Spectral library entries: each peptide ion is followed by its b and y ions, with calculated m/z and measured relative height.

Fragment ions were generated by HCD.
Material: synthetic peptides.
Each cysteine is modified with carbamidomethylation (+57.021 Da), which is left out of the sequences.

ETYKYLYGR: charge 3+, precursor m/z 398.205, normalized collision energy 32
175.119 : 280 = y1
198.106 : 20 = y3^2+
232.140 : 370 = y2
395.204 : 999 = y3
400.227 : 30 = y6^2+
508.288 : 240 = y4
671.351 : 320 = y5
685.319 : 10 = b5
799.446 : 50 = y6

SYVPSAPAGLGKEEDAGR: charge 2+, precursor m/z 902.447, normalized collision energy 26
251.103 : 140 = b2
303.178 : 50 = y3
350.171 : 60 = b3
600.304 : 60 = y12^2+
605.293 : 50 = b6
635.823 : 30 = y13^2+
676.290 : 10 = y6
727.865 : 999 = y15^2+
777.400 : 140 = y16^2+
861.406 : 30 = y8
1031.512 : 20 = y10
1199.601 : 210 = y12
1270.639 : 10 = y13
1357.671 : 10 = y14
1454.723 : 140 = y15
1501.717 : 20 = b15

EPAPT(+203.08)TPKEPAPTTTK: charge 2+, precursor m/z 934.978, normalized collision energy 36
147.113 : 60 = y1
227.103 : 30 = b2
248.160 : 160 = y2
349.208 : 130 = y3
450.256 : 80 = y4
547.309 : 509 = y5
618.346 : 60 = y6
715.398 : 649 = y7
844.441 : 150 = y8
1069.589 : 999 = y10
1170.636 : 140 = y11

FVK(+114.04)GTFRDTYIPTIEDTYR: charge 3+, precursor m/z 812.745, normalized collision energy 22
247.144 : 40 = b2
439.230 : 10 = y3
489.282 : 50 = b3
497.746 : 599 = y8^2+
554.288 : 70 = y9^2+
583.801 : 50 = b9^2+
665.333 : 330 = b10^2+
683.299 : 70 = y5
721.875 : 819 = b11^2+
770.401 : 40 = b12^2+
796.384 : 70 = y6
820.925 : 20 = b13^2+
877.467 : 10 = b14^2+
895.441 : 10 = y14^2+
897.431 : 70 = y7
945.965 : 10 = y15^2+
974.476 : 220 = y16^2+
994.484 : 999 = y8
999.502 : 20 = b16^2+
1095.545 : 180 = y17^2+
1107.568 : 50 = y9
1166.595 : 20 = b9
1329.659 : 70 = b10
1442.743 : 220 = b11

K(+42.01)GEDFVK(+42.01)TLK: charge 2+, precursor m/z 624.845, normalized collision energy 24
147.113 : 390 = y1
228.134 : 729 = b2
260.197 : 230 = y2
357.177 : 759 = b3
361.245 : 539 = y3
472.204 : 490 = b4
531.350 : 549 = y4
619.272 : 110 = b5
630.419 : 509 = y5
718.341 : 220 = b6
777.487 : 490 = y6
888.446 : 130 = b7
892.514 : 909 = y7
1021.556 : 889 = y8
1078.578 : 999 = y9
1102.578 : 110 = b9

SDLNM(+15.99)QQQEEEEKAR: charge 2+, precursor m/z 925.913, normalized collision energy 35
175.119 : 440 = y1
203.066 : 250 = b2
246.156 : 539 = y2
316.150 : 230 = b3
374.251 : 529 = y3
430.193 : 280 = b4
503.294 : 410 = y4
573.773 : 10 = y9^2+
577.229 : 240 = b5
632.336 : 470 = y5
637.802 : 40 = y10^2+
705.287 : 60 = b6
711.320 : 140 = y11^2+
761.379 : 649 = y6
768.341 : 100 = y12^2+
824.883 : 100 = y13^2+
833.346 : 60 = b7
890.421 : 749 = y7
1018.480 : 999 = y8
1146.539 : 909 = y9
1274.597 : 639 = y10
1421.633 : 80 = y11
1535.675 : 20 = y12

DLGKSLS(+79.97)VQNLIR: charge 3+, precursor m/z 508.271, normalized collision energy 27
175.119 : 140 = y1
229.118 : 340 = b2
258.169 : 20 = y4^2+
286.140 : 10 = b3
288.203 : 240 = y2
322.198 : 70 = y5^2+
371.732 : 10 = y6^2+
401.287 : 230 = y3
414.235 : 20 = b4
501.267 : 20 = b5
515.330 : 999 = y4
614.351 : 20 = b6
619.337 : 50 = y10^2+
643.389 : 400 = y5
647.848 : 609 = y11^2+
742.457 : 30 = y6
909.455 : 20 = y7
1109.571 : 30 = y9

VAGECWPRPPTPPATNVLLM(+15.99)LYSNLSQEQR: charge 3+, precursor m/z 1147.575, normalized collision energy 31
171.113 : 71 = b2
175.119 : 314 = y1
228.134 : 114 = b3
303.178 : 385 = y2
357.177 : 100 = b4
432.220 : 300 = y3
481.239 : 100 = y8^2+
517.208 : 86 = b5
560.279 : 257 = y4
647.311 : 571 = y5
703.287 : 157 = b6
760.395 : 271 = y6
809.396 : 86 = b15^2+
866.417 : 228 = b16^2+
874.438 : 414 = y7
915.951 : 314 = b17^2+
956.441 : 243 = b8
961.470 : 999 = y8
972.493 : 157 = b18^2+
1029.036 : 86 = b19^2+
1095.565 : 86 = y19^2+
1102.553 : 43 = b20^2+
1124.533 : 985 = y9
1146.089 : 43 = y20^2+
1237.617 : 500 = y10
1251.594 : 357 = b11
1384.653 : 285 = y11
1497.737 : 185 = y12
1516.737 : 57 = b14
1610.821 : 100 = y13

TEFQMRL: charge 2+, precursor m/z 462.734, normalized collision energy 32
231.098 : 280 = b2
274.155 : 20 = y4^2+
288.203 : 60 = y2
347.689 : 30 = y5^2+
419.243 : 140 = y3
547.302 : 290 = y4
694.370 : 999 = y5
823.413 : 130 = y6